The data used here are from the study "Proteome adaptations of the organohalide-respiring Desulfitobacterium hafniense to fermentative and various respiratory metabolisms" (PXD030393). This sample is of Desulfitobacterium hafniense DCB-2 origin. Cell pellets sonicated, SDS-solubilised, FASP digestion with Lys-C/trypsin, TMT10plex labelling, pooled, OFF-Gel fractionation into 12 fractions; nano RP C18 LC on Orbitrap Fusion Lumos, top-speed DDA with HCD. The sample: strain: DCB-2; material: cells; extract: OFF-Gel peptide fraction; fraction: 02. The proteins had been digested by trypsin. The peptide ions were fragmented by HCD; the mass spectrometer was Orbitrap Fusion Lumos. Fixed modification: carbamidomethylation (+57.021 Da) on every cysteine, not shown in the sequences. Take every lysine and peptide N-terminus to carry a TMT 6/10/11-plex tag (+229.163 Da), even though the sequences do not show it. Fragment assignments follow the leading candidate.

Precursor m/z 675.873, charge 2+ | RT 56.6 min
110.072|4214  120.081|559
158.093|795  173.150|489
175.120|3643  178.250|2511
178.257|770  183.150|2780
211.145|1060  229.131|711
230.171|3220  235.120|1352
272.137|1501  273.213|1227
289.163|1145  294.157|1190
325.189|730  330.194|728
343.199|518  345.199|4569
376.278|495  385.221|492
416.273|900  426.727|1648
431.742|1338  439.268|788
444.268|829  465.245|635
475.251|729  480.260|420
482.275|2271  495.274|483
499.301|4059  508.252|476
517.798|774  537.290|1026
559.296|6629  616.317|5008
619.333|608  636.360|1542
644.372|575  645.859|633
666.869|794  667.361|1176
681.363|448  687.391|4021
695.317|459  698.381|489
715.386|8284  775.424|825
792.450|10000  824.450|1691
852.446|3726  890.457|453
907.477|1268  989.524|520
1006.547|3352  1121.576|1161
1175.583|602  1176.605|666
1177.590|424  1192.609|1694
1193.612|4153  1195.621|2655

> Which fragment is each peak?
110.072 imm. H, 158.093 y1-NH3, 175.120 y1, 183.150 internal PI-CO, 211.145 internal PI, 230.171 intact tag, 235.120 internal HP, 272.137 y2-NH3, 289.163 y2, 294.157 internal GVH, 325.189 internal PIN, 345.199 b1, 385.221 y3-NH3, 416.273 a2, 426.727 b6(2+), 444.268 b2, 475.251 b7(2+), 482.275 y4-NH3, 499.301 y4, 559.296 b3, 616.317 b4, 619.333 y5-NH3, 636.360 y5, 666.869 precursor-H2O(2+), 667.361 precursor-NH3(2+), 687.391 a5, 715.386 b5, 775.424 y7-NH3, 792.450 y7, 824.450 a6, 852.446 b6, 890.457 y8-NH3, 907.477 y8, 989.524 y9-NH3, 1006.547 y9

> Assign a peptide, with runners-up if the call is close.
DVDGVHPINR
Est. probability: 0.99